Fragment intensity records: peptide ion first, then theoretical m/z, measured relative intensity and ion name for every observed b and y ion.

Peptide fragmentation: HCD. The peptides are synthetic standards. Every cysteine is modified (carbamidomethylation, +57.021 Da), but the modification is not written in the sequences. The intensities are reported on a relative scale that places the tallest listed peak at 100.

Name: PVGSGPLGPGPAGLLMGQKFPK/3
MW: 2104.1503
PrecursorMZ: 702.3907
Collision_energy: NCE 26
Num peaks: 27
197.128 28 b2+
244.166 20 y2+
254.150 12 b3+
341.182 12 b4+
391.234 8 y3+
398.203 8 b5+
418.228 4 y7++
474.770 8 y8++
559.823 4 y10++
608.340 8 b7+
643.868 8 y12++
665.362 8 b8+
704.409 20 y6+
720.905 28 y14++
749.416 28 y15++
819.436 12 b10+
835.449 24 y7+
854.484 36 y17++
882.995 28 y18++
926.511 12 y19++
931.503 8 b20++
948.534 16 y8+
955.022 100 y20++
1004.556 12 y21++
1044.547 12 b13+
1118.639 4 y10+
1157.631 12 b14+

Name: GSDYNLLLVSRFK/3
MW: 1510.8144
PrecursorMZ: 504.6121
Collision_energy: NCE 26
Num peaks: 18
145.061 21 b2+
147.113 2 y1+
260.088 5 b3+
294.181 2 y2+
318.695 3 y5++
375.237 6 y6++
431.779 6 y7++
450.282 1 y3+
488.321 9 y8++
537.314 10 y4+
545.343 27 y9++
626.874 52 y10++
636.383 14 y5+
650.278 2 b6+
684.388 100 y11++
727.904 2 y12++
749.467 14 y6+
862.551 5 y7+

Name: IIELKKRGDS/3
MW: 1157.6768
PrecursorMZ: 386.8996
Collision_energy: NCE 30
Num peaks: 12
106.050 3 y1+
227.175 4 b2+
345.698 10 y6++
356.218 2 b3+
402.240 32 y7++
434.199 6 y4+
466.762 43 y8++
523.304 100 y9++
562.294 22 y5+
690.389 19 y6+
803.473 17 y7+
932.516 6 y8+

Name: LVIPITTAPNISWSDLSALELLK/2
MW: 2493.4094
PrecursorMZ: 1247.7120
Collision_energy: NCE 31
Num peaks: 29
147.113 7 y1+
213.160 65 b2+
260.197 8 y2+
326.244 9 b3+
373.281 12 y3+
423.297 13 b4+
502.324 15 y4+
536.381 2 b5+
615.408 12 y5+
637.428 2 b6+
686.445 13 y6+
738.476 3 b7+
773.477 23 y7+
809.513 5 b8+
843.459 16 y15++
878.978 4 y16++
886.561 22 y8+
1001.588 8 y9+
1085.094 8 y20++
1088.620 25 y10+
1141.636 3 y21++
1274.699 19 y11+
1361.731 43 y12+
1474.815 9 y13+
1588.858 6 y14+
1685.911 100 y15+
1756.948 14 y16+
1857.996 9 y17+
1959.043 9 y18+

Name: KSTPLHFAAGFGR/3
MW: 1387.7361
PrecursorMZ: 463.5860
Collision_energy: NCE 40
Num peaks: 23
175.119 26 y1+
216.134 3 b2+
232.140 6 y2+
317.182 3 b3+
332.692 9 b6++
363.190 1 y7++
379.209 5 y3+
406.227 1 b7++
414.235 2 b4+
431.720 38 y8++
436.230 26 y4+
488.262 5 y9++
507.267 54 y5+
527.319 12 b5+
536.788 8 y10++
578.305 99 y6+
579.309 26 b11++
587.312 1 y11++
664.378 6 b6+
725.373 100 y7+
862.432 33 y8+
975.516 9 y9+
1072.569 8 y10+

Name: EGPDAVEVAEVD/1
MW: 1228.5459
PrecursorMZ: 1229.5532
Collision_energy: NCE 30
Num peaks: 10
233.113 8 y2+
284.124 45 b3+
399.151 14 b4+
470.188 73 b5+
569.257 100 b6+
698.299 98 b7+
797.368 80 b8+
868.405 53 b9+
997.447 49 b10+
1096.516 10 b11+